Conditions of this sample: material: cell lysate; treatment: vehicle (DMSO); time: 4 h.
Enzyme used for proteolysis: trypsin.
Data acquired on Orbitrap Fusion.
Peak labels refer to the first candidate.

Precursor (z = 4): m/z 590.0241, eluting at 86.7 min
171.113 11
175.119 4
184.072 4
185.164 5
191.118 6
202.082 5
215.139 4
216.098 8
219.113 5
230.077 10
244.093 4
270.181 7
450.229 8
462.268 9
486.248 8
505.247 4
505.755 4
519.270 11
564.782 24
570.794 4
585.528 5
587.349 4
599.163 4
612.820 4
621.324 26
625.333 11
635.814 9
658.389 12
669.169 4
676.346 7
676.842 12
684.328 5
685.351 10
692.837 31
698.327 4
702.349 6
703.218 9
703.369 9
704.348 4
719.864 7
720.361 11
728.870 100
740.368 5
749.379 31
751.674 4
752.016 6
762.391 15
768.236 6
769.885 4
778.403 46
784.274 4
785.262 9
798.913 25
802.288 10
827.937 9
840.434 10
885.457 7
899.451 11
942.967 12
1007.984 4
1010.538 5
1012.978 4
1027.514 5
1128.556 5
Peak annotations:
m/z 175.119: y1
m/z 202.082: a2
m/z 215.139: LT internal
m/z 216.098: SQ internal
m/z 230.077: b2
m/z 244.093: NE internal
m/z 450.229: y7²⁺
m/z 462.268: y4
m/z 486.248: y12³⁺
m/z 519.270: y13³⁺
m/z 564.782: y9²⁺
m/z 585.528: p-H2O⁴⁺
m/z 621.324: y10²⁺
m/z 625.333: y5
m/z 676.346: y11-H2O²⁺
m/z 676.842: y11-NH3²⁺
m/z 685.351: y11²⁺
m/z 703.218: b6
m/z 719.864: y12-H2O²⁺
m/z 720.361: y12-NH3²⁺
m/z 728.870: y12²⁺
m/z 762.391: y6
m/z 769.885: y13-NH3²⁺
m/z 778.403: y13²⁺
m/z 784.274: b7-H2O
m/z 785.262: b7-NH3
m/z 802.288: b7
m/z 827.937: y14²⁺
m/z 885.457: y15²⁺
m/z 899.451: y7
m/z 942.967: y16²⁺
m/z 1027.514: y8
m/z 1128.556: y9
Potential peptides:
- NDNEDDVVSQLTQHHYSVTR (confidence 99%)
Chemical formula: C97H149N31O38
Error: -0.3 ppm
Cleavages seen: 15 of 19
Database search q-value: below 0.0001
Source protein: Transcriptional regulator (ABID13_004964, A0A3E2VGQ6)
Protein positions: 10-29
Residues whose order the peaks leave open: N1-D2, N3-E4, S17-T19